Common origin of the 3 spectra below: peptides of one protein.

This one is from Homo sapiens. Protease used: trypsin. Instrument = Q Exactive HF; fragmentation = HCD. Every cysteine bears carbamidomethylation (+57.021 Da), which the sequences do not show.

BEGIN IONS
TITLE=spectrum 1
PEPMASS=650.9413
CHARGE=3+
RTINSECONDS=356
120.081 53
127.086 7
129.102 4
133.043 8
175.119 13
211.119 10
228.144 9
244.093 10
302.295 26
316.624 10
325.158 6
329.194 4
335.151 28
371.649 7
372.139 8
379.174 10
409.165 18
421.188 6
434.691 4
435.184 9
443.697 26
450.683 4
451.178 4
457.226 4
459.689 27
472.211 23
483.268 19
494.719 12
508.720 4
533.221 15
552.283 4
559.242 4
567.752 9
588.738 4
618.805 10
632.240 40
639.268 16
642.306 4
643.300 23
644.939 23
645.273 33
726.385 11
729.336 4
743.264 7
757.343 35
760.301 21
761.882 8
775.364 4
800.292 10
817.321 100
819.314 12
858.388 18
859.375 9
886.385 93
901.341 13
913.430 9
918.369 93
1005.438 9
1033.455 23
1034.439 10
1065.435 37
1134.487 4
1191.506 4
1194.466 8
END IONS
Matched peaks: 175.119 y1 +R | 335.151 y2 +C | 472.211 y3 +H | 632.240 y4 +C | 316.624 y4++ | 760.301 y5 +Q | 817.321 y6 +G | 409.165 y6++ | 918.369 y7 +T | 459.689 y7++ | 1065.435 y8 +F | 533.221 y8++ | 228.144 b2 +AR | 483.268 b5 +GPT | 643.300 b6 +C | 757.343 b7 +N | 379.174 b7++ | 886.385 b8 +E | 443.697 b8++ | 1033.455 b9 +F | 567.752 b10++ +T | 743.264 y5-NH3 | 372.139 y5-NH3++ | 800.292 y6-NH3 | 901.341 y7-NH3 | 450.683 y7-H2O++ | 451.178 y7-NH3++ | 588.738 y9-H2O++ | 211.119 b2-NH3 | 434.691 b8-H2O++ | 435.184 b8-NH3++ | 508.720 b9-NH3++ | 559.242 b10-NH3++ | 858.388 a8 | 644.939 prec-H2O+++ | 645.273 prec-NH3+++ | 244.093 int(NE) | 120.081 immonium F | 133.043 immonium C(cam)
Assignment: ARGPTCNEFTGQCHCR
Confidence in the match: near certain

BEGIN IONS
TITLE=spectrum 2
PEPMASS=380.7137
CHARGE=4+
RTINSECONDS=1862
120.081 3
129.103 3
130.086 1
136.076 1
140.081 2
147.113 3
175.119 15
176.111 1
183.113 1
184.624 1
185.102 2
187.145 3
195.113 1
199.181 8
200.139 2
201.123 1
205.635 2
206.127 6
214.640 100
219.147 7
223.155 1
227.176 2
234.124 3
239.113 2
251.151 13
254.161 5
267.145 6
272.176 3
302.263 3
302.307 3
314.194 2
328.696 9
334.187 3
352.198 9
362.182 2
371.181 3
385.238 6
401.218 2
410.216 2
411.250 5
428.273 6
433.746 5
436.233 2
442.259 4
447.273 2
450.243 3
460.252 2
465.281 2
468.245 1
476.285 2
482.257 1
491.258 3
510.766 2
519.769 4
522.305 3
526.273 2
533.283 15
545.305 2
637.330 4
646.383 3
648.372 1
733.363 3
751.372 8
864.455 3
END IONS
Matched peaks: 175.119 y1 +R | 428.273 y3 +PR | 214.640 y3++ | 328.696 y5++ +LD | 385.238 y6++ +L | 442.259 y7++ +N | 251.151 b2 +LH | 352.198 b3 +T | 465.281 b4 +L | 522.305 b5 +G | 637.330 b6 +D | 751.372 b7 +N | 864.455 b8 +L | 314.194 y2-NH3 | 411.250 y3-NH3 | 206.127 y3-NH3++ | 526.273 y4-NH3 | 433.746 y7-NH3++ | 491.258 y8-NH3++ | 519.769 y9-NH3++ | 334.187 b3-H2O | 447.273 b4-H2O | 733.363 b7-H2O | 223.155 a2 | 199.181 int(LL-CO) | 227.176 int(LL) | 239.113 int(HT) | 254.161 int(PR)
Assignment: LHTLGDNLLDPRR
Confidence in the match: near certain

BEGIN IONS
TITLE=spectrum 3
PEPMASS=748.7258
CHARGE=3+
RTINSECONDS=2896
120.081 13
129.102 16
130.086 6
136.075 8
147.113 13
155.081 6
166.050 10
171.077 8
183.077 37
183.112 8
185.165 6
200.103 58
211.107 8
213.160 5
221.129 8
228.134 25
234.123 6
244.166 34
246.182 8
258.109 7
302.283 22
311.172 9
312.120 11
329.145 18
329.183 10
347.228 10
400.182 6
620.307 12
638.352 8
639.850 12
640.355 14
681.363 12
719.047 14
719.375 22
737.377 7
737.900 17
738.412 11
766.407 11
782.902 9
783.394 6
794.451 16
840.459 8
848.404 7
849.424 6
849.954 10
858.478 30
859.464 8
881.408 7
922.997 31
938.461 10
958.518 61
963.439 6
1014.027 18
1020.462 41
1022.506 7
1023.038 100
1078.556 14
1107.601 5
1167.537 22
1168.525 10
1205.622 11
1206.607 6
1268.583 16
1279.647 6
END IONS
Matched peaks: 147.113 y1 +K | 246.182 y2 +V | 347.228 y3 +T | 638.352 y5 +YQ | 766.407 y6 +Q | 938.461 y8 +GD | 1205.622 y11 +GPL | 681.363 y12++ +R | 737.900 y13++ +L | 794.451 y14++ +L | 858.478 y15++ +Q | 922.997 y16++ +E | 958.518 y17++ +A | 1023.038 y18++ +E | 200.103 b2 +AQ | 329.145 b3 +E | 400.182 b4 +A | 129.102 y1-H2O | 130.086 y1-NH3 | 849.954 y15-NH3++ | 1014.027 y18-H2O++ | 183.077 b2-NH3 | 312.120 b3-NH3 | 1078.556 b10-H2O | 155.081 int(GP) | 258.109 int(QE) | 136.075 immonium Y
Assignment: AQEAEQLLRGPLGDQYQTVK
Confidence in the match: near certain
Probable second peptide in the scan: LNTFGDEVFNDPK [z=2] - 228.134 b2 | 244.166 y2 | 329.183 b3 | 620.307 y5 | 719.375 y6 | 963.439 y8 | 1020.462 y9 | 1167.537 y10 | 1268.583 y11

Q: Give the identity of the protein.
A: Laminin subunit beta-2 (LAMB2, P55268).